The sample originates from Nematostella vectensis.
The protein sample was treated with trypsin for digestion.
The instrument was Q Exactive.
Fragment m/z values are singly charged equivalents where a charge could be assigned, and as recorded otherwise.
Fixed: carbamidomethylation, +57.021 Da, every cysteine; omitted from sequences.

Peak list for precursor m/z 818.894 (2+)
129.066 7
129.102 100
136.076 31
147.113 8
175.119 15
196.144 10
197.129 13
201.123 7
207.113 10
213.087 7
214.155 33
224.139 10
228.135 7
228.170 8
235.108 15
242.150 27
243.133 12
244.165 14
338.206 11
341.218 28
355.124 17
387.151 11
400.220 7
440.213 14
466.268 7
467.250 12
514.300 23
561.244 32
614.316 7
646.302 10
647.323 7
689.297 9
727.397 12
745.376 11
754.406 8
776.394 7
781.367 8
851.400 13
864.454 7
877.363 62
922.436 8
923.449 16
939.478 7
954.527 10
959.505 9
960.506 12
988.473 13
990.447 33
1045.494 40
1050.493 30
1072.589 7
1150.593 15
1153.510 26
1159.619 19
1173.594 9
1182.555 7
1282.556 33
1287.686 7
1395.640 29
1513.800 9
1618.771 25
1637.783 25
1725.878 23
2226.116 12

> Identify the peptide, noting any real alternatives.
1. QIIEYLGMQPCER [very strong, 99%]

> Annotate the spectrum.
136.076 = Imm-Y, 175.119 = y1, 214.155 = a2, 224.139 = b2-H2O, 242.150 = b2, 338.206 = b3-NH3, 466.268 = b4-H2O, 467.250 = b4-NH3, 561.244 = y4, 689.297 = y5, 877.363 = y7, 990.447 = y8, 1153.510 = y9, 1173.594 = b10, 1282.556 = y10, 1395.640 = y11